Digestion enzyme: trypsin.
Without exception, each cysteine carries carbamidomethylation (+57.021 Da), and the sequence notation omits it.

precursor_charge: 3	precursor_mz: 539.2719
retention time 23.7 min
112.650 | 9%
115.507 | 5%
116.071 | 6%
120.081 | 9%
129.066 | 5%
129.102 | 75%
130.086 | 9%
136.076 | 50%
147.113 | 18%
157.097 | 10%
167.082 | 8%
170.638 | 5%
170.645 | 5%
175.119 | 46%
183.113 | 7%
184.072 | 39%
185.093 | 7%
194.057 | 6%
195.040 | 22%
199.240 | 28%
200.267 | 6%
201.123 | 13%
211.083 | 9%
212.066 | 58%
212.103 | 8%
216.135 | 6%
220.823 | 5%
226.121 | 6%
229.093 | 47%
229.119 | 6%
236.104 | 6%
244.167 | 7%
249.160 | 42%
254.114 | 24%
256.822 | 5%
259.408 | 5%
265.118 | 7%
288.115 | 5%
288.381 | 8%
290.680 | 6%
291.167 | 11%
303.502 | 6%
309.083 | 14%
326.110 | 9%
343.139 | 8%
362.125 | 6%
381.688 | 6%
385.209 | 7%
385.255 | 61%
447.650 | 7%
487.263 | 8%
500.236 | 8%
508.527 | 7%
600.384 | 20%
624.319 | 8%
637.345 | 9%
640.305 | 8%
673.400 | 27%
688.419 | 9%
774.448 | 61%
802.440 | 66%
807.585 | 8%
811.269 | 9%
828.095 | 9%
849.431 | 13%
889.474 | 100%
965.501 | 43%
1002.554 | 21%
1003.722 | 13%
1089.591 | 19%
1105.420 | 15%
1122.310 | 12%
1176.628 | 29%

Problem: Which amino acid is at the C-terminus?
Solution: Arginine, R.

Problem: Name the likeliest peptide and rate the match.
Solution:
#1 NNNPSSLDSSSKPIR	0.99

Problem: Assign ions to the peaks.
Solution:
y_8	889.47
y_7	774.45
y_3	385.26
b_2-NH3	212.07
b_2	229.09
y_1	175.12
y_11	1176.63
y_9	1002.55
y_5	600.38
y_10	1089.59
y_12++	637.35
b_2-H2O	211.08
b_3-NH3	326.11
b_3	343.14
internal PSSLD	500.24
internal PSSL	385.21

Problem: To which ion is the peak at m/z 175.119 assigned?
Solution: m/z 175.119 = y_1; the last residue (R), charge 1+.

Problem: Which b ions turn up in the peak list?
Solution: b2 and b3.

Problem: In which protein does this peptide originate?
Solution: Glypican (A0AA82MYK3), residues 846 to 860.

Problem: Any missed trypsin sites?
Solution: None.